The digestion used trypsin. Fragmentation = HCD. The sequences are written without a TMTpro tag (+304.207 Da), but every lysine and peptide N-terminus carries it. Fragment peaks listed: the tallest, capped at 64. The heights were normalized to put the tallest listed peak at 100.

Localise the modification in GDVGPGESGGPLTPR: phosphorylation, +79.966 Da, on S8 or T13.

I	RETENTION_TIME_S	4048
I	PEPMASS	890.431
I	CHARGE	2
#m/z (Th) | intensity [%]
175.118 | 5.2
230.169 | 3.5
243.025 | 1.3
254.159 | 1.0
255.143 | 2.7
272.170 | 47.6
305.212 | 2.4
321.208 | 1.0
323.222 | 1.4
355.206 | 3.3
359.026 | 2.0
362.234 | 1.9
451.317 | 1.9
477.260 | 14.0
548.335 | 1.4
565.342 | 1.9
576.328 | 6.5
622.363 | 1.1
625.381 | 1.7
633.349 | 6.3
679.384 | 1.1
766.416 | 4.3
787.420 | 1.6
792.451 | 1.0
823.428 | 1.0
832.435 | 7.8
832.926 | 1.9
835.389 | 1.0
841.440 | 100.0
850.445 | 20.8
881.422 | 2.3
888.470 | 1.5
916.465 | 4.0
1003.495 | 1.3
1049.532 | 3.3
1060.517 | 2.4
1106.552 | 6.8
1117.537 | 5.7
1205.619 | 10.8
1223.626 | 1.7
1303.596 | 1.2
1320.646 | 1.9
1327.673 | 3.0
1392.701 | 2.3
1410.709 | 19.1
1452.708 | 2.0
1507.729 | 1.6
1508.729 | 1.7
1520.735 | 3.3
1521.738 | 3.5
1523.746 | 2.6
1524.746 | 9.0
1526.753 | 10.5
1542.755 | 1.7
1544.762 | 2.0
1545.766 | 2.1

Ion evidence (b9 at 1060.517, b10 at 1117.537 and b12 at 1327.673) fits T13, not S8. It is on T13, making the peptide GDVGPGESGGPLT(ph)PR.

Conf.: 99%
Fragment matches: 175.118 [y1], 272.170 [y2], 1303.596 [y13], 362.234 [b1], 477.260 [b2], 576.328 [b3], 633.349 [b4], 787.420 [b6], 916.465 [b7], 1003.495 [b8], 1060.517 [b9], 1117.537 [b10], 1327.673 [b12], 254.159 [y2-18], 255.143 [y2-17], 355.206 [y3-98], 565.342 [y5-98], 622.363 [y6-98], 679.384 [y7-98], 766.416 [y8-98], 1049.532 [y11-98], 1106.552 [y12-98], 1205.619 [y13-98], 1320.646 [y14-98], 1410.709 [b13-98], 548.335 [a3], 888.470 [a7], 841.440 [parent-98^2], 881.422 [parent-18^2], 305.212 [tag ion]